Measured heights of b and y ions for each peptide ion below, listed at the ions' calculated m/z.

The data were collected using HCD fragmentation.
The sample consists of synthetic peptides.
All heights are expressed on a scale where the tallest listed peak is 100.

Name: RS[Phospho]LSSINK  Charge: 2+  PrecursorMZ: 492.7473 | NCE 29
147.113 67 y1+
261.156 100 y2+
324.107 15 b2+
374.240 9 y3+
437.191 2 b3+
461.272 8 y4+
524.223 11 b4+
548.304 6 y5+
611.255 20 b5+
661.388 10 y6+
724.339 15 b6+
838.382 39 b7+

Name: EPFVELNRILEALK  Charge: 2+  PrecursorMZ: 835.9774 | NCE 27
147.113 27 y1+
260.197 20 y2+
331.234 33 y3+
374.171 3 b3+
460.277 17 y4+
473.239 7 b4+
573.361 10 y5+
606.343 3 b10++
649.396 3 y11++
670.864 17 b11++
686.445 3 y6+
706.383 53 b12++
722.930 17 y12++
762.925 13 b13++
771.456 100 y13++
956.589 7 y8+
985.510 3 b8+
1069.673 10 y9+
1098.594 7 b9+
1198.715 13 y10+
1211.678 10 b10+
1297.784 7 y11+
1340.721 17 b11+
1411.758 13 b12+
1524.842 13 b13+

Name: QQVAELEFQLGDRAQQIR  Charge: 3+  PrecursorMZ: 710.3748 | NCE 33
175.119 34 y1+
257.124 11 b2+
288.203 3 y2+
356.193 3 b3+
386.233 20 y6++
472.257 8 y8++
528.799 3 y9++
592.828 6 y10++
615.357 3 y5+
666.363 44 y11++
730.884 36 y12++
771.458 7 y6+
787.426 63 y13++
793.402 17 b14++
851.947 54 y14++
887.466 100 y15++
937.000 74 y16++
943.507 3 y8+
1001.029 3 y17++

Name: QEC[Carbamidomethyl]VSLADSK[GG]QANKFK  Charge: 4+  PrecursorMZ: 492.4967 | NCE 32
147.113 22 y1+
258.108 10 b2+
294.181 25 y2+
418.139 17 b3+
422.276 8 y3+
489.280 8 y7++
517.208 14 b4+
532.796 41 y8++
536.319 8 y4+
590.309 57 y9++
604.240 18 b5+
607.356 16 y5+
625.828 100 y10++
682.370 29 y11++
725.886 17 y12++
735.415 19 y6+
977.553 4 y7+
1179.612 4 y9+

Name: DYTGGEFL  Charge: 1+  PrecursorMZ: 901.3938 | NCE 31
132.102 17 y1+
279.098 87 b2+
279.170 100 y2+
380.145 49 b3+
437.167 13 b4+
494.188 46 b5+
623.231 58 b6+
770.299 9 b7+

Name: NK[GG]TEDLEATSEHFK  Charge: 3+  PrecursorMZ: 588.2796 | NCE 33
147.113 10 y1+
294.181 13 y2+
324.161 3 y5++
357.188 7 b2+
374.685 7 y6++
410.203 5 y7++
431.240 26 y3+
458.236 3 b3+
474.725 6 y8++
531.267 5 y9++
560.283 9 y4+
588.780 11 y10++
647.315 36 y5+
702.305 9 b5+
748.362 72 y6+
815.389 10 b6+
819.400 100 y7+
824.894 3 y13++
944.432 4 b7+
948.442 78 y8+
1061.526 2 y9+

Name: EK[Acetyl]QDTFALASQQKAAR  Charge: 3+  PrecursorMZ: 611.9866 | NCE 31
175.119 8 y1+
246.156 7 y2+
287.177 2 y5++
300.155 23 b2+
317.193 15 y3+
394.722 20 y7++
396.182 1 b6++
428.214 4 b3+
430.241 36 y8++
431.701 1 b7++
445.288 12 y4+
486.783 37 y9++
522.301 56 y10++
573.347 20 y5+
595.836 50 y11++
631.307 1 b11++
644.289 1 b5+
646.359 51 y12++
701.405 18 y6+
703.873 90 y13++
759.383 80 b13++
767.902 100 y14++
788.437 66 y7+
852.955 1 y15++
859.474 84 y8+
862.394 5 b7+
972.559 41 y9+
1043.596 26 y10+
1190.664 8 y11+
1291.712 4 y12+

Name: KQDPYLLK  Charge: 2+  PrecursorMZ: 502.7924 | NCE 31
147.113 52 y1+
257.161 6 b2+
260.197 37 y2+
317.202 1 y5++
372.188 39 b3+
373.198 4 b6++
373.281 16 y3+
429.740 3 b7++
469.241 2 b4+
536.344 5 y4+
632.304 24 b5+
633.397 100 y5+
745.388 41 b6+
748.424 41 y6+
858.472 26 b7+
876.483 45 y7+

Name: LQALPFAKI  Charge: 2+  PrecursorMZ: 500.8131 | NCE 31
132.102 6 y1+
242.150 66 b2+
260.197 28 y2+
288.181 9 y5++
313.187 48 b3+
331.234 19 y3+
344.723 2 y6++
426.271 5 b4+
435.266 18 b8++
478.302 5 y4+
575.355 100 y5+
688.439 17 y6+
759.476 53 y7+
869.524 3 b8+
887.535 8 y8+